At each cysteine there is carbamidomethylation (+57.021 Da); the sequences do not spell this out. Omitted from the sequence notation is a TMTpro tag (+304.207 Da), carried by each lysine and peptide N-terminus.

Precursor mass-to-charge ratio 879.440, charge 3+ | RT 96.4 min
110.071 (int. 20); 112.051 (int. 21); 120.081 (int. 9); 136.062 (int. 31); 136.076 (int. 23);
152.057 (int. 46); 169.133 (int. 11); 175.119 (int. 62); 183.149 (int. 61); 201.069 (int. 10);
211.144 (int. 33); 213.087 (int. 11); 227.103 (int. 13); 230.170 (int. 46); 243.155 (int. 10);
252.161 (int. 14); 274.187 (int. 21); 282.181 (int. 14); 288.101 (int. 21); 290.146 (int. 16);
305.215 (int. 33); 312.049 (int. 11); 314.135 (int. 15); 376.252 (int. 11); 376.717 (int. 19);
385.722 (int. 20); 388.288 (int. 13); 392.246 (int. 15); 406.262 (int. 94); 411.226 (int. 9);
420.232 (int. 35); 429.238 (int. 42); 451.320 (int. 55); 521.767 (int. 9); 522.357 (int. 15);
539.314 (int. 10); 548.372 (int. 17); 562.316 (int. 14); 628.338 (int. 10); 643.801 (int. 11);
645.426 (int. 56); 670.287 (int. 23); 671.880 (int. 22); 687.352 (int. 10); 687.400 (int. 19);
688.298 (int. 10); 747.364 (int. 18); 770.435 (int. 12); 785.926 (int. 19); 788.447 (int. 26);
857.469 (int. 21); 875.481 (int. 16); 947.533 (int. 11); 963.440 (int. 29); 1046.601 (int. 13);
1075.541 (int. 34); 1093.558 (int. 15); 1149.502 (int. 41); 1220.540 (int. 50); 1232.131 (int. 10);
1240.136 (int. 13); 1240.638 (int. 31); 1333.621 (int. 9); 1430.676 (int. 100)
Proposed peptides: {"TPPSTSMSIPIAGESESLQEDR": "99%"}
Mods: only the fixed ones; Source protein: EEIG family member 2 (EEIG2, Q5T8I3); Protein positions: 151-172; Residues the ladder does not order: P2-S4, M7-S8, G13-E14, S15-E16, S17-E20
Assigned peaks:
y1 175.12
internal-PIA 282.18
y2 290.15
whole tag 305.22
b1 406.26
b4 687.40
y6 747.36
b5-18 770.44
b5 788.45
b6-18 857.47
b6 875.48
y8 963.44
b8-18 1075.54
b8 1093.56
y10 1149.50
y11 1220.54
y12 1333.62
y13 1430.68

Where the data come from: Origin (species): Homo sapiens. The peptides result from digestion with trypsin. Note that the data were acquired on Orbitrap Exploris 480 with HCD fragmentation.